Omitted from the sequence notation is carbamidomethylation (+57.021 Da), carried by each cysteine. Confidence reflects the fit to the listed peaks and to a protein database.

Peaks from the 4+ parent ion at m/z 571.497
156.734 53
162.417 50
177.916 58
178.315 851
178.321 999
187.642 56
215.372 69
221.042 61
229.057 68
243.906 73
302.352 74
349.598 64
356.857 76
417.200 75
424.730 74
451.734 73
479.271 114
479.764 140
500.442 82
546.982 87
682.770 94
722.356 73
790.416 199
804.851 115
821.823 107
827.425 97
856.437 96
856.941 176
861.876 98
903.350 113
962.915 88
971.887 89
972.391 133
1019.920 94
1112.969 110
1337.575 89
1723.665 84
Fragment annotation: 479.271: c5 | 682.770: z12 2+ | 804.851: c14 2+ | 821.823: z14 2+ | 861.876: c15 2+ | 903.350: z15 2+ | 971.887: z16 2+ | 972.391: z16 2+ isotope | 1019.920: c18 2+ | 1337.575: c12
Possible sequences:
  VPAGHYFMMGDNRDNSNDSR (0.90)
Modifications: none
Elemental formula: C93H139N31O33S2
Theoretical neutral mass: 2281.9593 Da
Intensity explained: 21%
Bond coverage: 8 of 19
Order not shown by the fragments: V1-G4, F7-M8, M9-N12, R13-D14, S16-D18, S19-R20

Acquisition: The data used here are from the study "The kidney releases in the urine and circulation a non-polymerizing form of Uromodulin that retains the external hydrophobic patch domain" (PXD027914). Conditions of this sample: organism: Homo sapiens; method: Orbitrap Fusion Lumos, trypsin digest, EThcD. Digestion: trypsin. Which fragmentation method? EThcD.